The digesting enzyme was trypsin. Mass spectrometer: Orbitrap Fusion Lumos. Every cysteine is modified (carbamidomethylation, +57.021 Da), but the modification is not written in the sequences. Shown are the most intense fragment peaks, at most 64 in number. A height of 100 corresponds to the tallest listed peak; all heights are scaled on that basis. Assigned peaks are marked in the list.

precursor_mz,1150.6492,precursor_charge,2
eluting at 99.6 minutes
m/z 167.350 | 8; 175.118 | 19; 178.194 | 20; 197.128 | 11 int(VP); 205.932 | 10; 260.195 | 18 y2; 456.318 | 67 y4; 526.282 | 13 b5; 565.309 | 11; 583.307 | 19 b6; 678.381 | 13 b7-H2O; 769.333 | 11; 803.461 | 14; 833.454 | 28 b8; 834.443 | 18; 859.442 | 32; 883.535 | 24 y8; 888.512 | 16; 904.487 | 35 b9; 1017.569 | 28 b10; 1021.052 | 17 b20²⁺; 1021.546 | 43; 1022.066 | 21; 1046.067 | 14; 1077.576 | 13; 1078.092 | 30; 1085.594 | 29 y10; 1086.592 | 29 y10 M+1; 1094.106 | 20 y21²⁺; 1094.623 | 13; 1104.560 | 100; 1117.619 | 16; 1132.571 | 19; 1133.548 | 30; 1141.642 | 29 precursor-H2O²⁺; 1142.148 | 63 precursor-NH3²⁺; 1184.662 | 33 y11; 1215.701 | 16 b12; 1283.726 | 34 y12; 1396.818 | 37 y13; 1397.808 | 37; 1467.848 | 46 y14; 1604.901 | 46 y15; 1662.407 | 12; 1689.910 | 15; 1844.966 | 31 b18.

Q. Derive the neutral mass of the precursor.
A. The m/z less the proton mass (1.00728), all multiplied by 2, is 2299.284 Da.

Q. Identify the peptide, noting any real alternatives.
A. LPSVEGLHAIVVSDRDGVPVIK
Probability: 99%

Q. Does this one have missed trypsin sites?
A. 1 left uncut: after R15.